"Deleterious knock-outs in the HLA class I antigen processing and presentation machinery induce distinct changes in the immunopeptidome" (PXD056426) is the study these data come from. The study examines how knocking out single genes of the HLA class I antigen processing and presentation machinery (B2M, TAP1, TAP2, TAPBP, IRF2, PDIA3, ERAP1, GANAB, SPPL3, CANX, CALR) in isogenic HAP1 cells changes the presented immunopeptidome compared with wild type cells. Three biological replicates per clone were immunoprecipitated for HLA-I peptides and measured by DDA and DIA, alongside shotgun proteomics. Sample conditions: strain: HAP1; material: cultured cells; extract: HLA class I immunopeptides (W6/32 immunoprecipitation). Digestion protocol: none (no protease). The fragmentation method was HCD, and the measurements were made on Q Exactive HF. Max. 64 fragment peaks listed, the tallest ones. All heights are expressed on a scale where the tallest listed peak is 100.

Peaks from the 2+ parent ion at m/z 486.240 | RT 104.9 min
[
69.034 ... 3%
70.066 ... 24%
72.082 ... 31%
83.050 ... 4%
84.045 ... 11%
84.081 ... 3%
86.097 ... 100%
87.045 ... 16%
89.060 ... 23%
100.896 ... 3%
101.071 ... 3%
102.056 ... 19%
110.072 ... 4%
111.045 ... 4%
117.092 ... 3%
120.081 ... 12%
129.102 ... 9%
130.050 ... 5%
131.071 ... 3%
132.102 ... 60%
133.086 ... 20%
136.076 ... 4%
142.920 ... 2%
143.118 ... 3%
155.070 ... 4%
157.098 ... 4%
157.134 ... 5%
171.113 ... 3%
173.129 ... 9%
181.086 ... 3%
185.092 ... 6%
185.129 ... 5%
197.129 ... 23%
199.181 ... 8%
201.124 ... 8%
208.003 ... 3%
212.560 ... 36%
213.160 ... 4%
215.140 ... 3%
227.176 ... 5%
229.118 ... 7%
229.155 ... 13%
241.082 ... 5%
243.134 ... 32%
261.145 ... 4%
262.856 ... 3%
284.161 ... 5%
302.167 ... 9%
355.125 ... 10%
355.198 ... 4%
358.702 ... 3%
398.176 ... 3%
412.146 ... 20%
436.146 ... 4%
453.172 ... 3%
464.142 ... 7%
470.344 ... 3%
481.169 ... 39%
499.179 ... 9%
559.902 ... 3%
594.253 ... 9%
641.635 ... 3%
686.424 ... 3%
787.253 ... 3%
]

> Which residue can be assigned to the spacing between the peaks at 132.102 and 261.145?
Here the gap is 129.043, a match for glutamate (E) with its residue mass of 129.043.

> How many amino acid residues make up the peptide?
The peptide is 9 residues long.

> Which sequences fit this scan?
(pyro)-QENGSLVEI
Confidence: secure

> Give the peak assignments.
{"immonium V": 72.08, "a1": 84.05, "immonium L/I": 86.10, "immonium Q": 101.07, "immonium E": 102.06, "y1": 132.10, "int. SL-CO": 173.13, "int. SL": 201.12, "int. LV": 213.16, "int. VE": 229.12, "b2": 241.08, "y2-H2O": 243.13, "y2": 261.15, "b3": 355.13, "b4": 412.15, "b5-H2O": 481.17, "b5": 499.18, "b6-H2O": 594.25}

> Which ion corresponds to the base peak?
m/z 86.097 is identified as immonium L/I, representing the immonium ion of leucine or isoleucine.

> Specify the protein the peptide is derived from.
Large ribosomal subunit protein uL6 (RPL9, P32969), residues 106 to 114.